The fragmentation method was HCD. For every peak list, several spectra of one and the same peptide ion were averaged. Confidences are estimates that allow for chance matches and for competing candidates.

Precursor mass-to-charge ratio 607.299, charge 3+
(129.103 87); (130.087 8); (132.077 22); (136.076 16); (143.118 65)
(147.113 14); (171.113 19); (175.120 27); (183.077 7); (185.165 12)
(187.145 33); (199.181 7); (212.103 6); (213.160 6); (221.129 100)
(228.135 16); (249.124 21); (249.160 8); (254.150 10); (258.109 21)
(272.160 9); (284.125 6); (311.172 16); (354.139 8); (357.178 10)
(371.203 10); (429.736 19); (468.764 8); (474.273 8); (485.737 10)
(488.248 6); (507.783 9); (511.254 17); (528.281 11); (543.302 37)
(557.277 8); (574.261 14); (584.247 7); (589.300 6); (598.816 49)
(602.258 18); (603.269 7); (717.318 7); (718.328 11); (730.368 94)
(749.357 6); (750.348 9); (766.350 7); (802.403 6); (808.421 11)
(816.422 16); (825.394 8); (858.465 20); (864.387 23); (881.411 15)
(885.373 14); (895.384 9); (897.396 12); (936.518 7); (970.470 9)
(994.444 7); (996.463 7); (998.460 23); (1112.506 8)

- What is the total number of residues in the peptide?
  16 residues in total.

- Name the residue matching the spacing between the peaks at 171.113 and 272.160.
  The gap amounts to 101.047; the matching residue is threonine (T) at residue mass 101.048.

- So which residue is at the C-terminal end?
  Arginine, i.e. R.

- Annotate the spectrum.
  * 175.120 = y1
* 474.273 = y4
* 589.300 = y5
* 881.411 = y7
* 996.463 = y8
* 718.328 = y12++
* 825.394 = y14++
* 171.113 = b2
* 272.160 = b3
* 864.387 = y7-NH3
* 602.258 = y10-NH3++
* 766.350 = y13-NH3++
* 254.150 = b3-H2O
* 143.118 = a2
* 136.076 = immonium Y

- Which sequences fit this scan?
  GITINTSHV[Oxidation]EYDTPTR
Confidence: 99%

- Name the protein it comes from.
  Elongation factor Tu 2 (tufB, P0CE48), residues 60 to 75; the same sequence is also encoded elsewhere (other genes: 1).

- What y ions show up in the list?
  y1, y4, y5, y7, y8, y12 and y14.

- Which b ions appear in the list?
  b2 and b3.

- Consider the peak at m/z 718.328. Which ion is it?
  The peak at m/z 718.328 is y12++: the last 12 residues (NTSHVEYDTPTR), charge 2+.